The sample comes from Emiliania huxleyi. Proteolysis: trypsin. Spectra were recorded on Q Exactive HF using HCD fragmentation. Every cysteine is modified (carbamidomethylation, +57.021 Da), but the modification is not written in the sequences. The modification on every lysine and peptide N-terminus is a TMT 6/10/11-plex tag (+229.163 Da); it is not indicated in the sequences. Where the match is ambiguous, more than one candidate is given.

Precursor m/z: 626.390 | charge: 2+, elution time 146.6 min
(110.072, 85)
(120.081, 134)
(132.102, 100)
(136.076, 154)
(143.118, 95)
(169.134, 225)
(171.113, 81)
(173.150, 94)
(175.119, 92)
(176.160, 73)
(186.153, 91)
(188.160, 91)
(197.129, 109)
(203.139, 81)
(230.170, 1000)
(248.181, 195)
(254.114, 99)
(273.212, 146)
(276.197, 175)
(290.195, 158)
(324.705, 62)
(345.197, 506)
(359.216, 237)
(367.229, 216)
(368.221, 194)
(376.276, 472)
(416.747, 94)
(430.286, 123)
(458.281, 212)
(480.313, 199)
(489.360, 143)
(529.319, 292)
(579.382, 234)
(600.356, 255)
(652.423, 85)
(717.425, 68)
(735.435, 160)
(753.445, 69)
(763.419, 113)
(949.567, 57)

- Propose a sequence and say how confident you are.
  DLAAYIK (99%)

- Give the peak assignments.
  376.276 [y1]; 489.360 [y2]; 652.423 [y3]; 345.197 [b1]; 458.281 [b2]; 529.319 [b3]; 600.356 [b4]; 763.419 [b5]; 430.286 [a2]; 136.076 [Y immonium]; 230.170 [cleaved tag]

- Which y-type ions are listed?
  y1, y2 and y3.

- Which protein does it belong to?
  Dynein light chain (DYNL1, R1EF95), residues 37 to 43.

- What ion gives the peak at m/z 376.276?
  mz=376.276; ion=y1; description=the last residue (K), charge 1+